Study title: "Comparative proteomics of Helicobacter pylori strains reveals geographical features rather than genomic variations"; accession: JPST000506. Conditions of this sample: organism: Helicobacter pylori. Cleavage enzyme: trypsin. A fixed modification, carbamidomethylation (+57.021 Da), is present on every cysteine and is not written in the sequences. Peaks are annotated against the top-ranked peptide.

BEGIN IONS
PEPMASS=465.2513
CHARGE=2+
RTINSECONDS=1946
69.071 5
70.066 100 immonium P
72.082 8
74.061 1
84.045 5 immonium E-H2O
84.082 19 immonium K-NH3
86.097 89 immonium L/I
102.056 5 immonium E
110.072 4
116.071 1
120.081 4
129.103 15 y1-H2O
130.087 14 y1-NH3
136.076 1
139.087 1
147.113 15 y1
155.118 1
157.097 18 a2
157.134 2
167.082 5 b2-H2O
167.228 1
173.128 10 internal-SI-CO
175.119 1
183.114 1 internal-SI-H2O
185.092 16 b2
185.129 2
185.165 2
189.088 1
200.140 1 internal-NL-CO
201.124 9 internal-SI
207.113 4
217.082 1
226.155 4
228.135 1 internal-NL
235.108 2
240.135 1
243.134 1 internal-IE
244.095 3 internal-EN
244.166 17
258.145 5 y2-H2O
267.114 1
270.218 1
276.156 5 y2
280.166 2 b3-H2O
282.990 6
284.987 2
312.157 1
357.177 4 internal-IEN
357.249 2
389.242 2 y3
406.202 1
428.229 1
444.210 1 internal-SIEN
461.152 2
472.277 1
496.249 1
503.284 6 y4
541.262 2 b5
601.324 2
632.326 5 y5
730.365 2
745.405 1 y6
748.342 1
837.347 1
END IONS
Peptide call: PSIENLEK [90%] / GVTAPDELK [5%]
The fragments do not clearly separate these candidates.
Modifications: none | Formula: C40H68N10O15